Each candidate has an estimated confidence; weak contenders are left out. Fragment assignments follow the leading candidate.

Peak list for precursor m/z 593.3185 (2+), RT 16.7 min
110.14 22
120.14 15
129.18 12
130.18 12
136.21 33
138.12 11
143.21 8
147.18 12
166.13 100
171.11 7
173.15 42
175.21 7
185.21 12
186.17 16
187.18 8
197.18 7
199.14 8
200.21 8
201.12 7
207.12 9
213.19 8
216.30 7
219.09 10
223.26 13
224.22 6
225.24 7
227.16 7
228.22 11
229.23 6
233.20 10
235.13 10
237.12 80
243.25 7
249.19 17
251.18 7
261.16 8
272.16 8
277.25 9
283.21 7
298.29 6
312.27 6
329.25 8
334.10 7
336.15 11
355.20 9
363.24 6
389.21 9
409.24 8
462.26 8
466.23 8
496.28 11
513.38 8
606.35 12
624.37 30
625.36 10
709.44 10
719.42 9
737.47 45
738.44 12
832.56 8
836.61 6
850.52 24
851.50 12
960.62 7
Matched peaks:
* 166.13 = y1
* 237.12 = y2
* 336.15 = y3
* 185.21 = b2
* 272.16 = b3
* 409.24 = b4
* 496.28 = b5
* 624.37 = b6
* 737.47 = b7
* 850.52 = b8
* 219.09 = y2-H2O
* 606.35 = b6-H2O
* 719.42 = b7-H2O
* 832.56 = b8-H2O
* 709.44 = a7
* 110.14 = immonium H
* 625.36 = b6 iso1
* 738.44 = b7 iso1
* 851.50 = b8 iso1
Ranked matches:
1. IASHSQLIVAM[Oxidation] [0.99]
PTMs: oxidation on M11; Chemical formula: C51H88N14O16S; Calculated mass: 1184.6223 Da; Precursor mass error: +0.1 ppm; Matched intensity: 49%; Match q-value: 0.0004; From protein: Probable enoyl-CoA hydratase, mitochondrial (409150, A0A7M7G0I9); Position in protein: 234-244; Organism: Apis mellifera; Neutral mass: 1184.622 Da; Specificity: one end was not made by the enzyme; Order not fixed by the main ion series: I1-A2

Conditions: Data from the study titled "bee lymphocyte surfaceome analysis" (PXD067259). Origin (species): Apis mellifera. Conditions of this sample: material: hemocytes; extract: cell-surface tryptic shaving peptides. Proteins were digested with trypsin. MS instrument: Orbitrap Exploris 240 | fragmentation: HCD. The fragment scans are low resolution (about ±0.5 m/z).